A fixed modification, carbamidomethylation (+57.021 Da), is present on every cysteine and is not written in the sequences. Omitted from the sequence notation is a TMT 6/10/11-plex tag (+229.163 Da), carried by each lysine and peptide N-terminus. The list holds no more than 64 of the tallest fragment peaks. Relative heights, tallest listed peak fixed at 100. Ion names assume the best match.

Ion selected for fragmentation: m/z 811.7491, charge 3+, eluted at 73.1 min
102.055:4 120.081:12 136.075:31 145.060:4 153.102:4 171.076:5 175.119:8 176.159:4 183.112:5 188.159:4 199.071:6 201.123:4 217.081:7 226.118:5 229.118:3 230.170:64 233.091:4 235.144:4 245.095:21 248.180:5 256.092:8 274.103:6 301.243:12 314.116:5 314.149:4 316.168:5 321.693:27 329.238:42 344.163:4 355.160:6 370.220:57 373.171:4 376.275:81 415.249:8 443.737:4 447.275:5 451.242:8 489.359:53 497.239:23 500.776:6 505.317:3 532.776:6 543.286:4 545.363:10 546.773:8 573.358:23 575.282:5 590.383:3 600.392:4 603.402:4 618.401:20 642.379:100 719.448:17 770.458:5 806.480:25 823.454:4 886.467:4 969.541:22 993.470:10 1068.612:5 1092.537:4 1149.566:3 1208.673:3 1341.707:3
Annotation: 376.28 is y1; 489.36 is y2; 618.40 is y3; 719.45 is y4; 806.48 is y5; 969.54 is y6; 1068.61 is y7; 1341.71 is y10; 329.24 is b1; 573.36 is b3; 993.47 is b6; 1092.54 is b7; 1149.57 is b8; 600.39 is y3-H2O; 301.24 is a1; 545.36 is a3; 145.06 is internal-GS; 199.07 is internal-SE-H2O; 201.12 is internal-EV-CO; 217.08 is internal-SE; 229.12 is internal-EV; 256.09 is internal-GSE-H2O; 274.10 is internal-GSE; 373.17 is internal-VGSE; 102.06 is imm E; 120.08 is imm F; 136.08 is imm Y; 230.17 is whole tag
Top hit: VPFCPM[Dioxidation]VGSEVYSTEIK
P(correct): 0.90
Alternatives: n/a
PTMs: dioxidation on M6
Chemical formula: C103[13C]8H175N21[15N]2O33S2
Calculated monoisotopic mass: 2432.2373 Da
Precursor error: -4.9 ppm
Intensity explained: 56%
Bonds covered: 12 of 16
Species: Mus musculus
Measured neutral mass: 2432.225 Da
Stretches of unproven order: P2-F3, C4-M6, S9-E10

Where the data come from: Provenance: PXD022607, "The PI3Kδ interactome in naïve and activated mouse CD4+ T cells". Organism(s): Mus musculus. Sample details: material: CD4+ T cell blasts; extract: streptavidin affinity purification; mixed: p110δ-AviTag vs control pull-down, unstimulated vs TCR-stimulated. The protease here was trypsin. The fragmentation method was HCD, and the measurements were made on Q Exactive Plus.